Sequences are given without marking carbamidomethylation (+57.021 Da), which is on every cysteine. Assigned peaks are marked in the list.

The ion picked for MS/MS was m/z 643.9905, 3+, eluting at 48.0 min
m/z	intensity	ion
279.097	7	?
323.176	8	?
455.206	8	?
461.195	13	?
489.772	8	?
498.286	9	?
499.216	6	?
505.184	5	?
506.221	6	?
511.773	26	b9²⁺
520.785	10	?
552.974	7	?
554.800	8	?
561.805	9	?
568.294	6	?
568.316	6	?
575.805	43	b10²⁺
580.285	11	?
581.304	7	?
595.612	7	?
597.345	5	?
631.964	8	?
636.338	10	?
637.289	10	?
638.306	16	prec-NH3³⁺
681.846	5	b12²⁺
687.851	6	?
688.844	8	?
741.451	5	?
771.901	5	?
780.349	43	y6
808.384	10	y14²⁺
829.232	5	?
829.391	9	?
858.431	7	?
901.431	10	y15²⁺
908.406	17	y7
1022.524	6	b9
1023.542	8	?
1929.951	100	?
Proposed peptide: KWGLSAELHQPDYETR
Posterior probability: 0.80
Precursor neutral mass: 1928.950 Da

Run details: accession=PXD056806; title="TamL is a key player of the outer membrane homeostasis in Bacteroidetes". The sample is from Flavobacterium johnsoniae. Recorded for this sample: medium: CYE medium. Proteolytic enzyme: trypsin. MS instrument: timsTOF Pro.